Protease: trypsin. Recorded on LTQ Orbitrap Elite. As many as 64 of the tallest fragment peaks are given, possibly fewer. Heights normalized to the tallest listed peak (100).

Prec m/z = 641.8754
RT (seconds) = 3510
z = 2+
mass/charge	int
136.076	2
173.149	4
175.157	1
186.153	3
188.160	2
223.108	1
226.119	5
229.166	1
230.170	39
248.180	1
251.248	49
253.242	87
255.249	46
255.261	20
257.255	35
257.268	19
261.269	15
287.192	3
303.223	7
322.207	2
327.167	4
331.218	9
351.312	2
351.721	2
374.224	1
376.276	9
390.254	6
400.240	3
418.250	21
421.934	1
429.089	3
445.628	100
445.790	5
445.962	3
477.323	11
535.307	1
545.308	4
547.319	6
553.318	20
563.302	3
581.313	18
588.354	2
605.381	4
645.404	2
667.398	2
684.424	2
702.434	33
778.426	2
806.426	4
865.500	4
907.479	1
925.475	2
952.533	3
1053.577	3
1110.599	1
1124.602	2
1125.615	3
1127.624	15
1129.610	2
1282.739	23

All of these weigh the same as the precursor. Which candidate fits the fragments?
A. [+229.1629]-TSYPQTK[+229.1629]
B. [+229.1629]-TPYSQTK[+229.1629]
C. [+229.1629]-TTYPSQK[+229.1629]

A, namely [+229.1629]-TSYPQTK[+229.1629]. Matches (b and y ions) = 12 for A, 7 for B and 4 for C.

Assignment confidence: 0.99
Assigned peaks: 376.276 y1, 477.323 y2, 605.381 y3, 702.434 y4, 351.721 y4(2+), 865.500 y5, 952.533 y6, 331.218 b1, 418.250 b2, 581.313 b3, 806.426 b5, 907.479 b6, 588.354 y3-NH3, 684.424 y4-H2O, 400.240 b2-H2O, 563.302 b3-H2O, 303.223 a1, 390.254 a2, 553.318 a3, 778.426 a5, 1282.739 prec, 327.167 internal-PQT, 136.076 immonium Y, 230.170 whole tag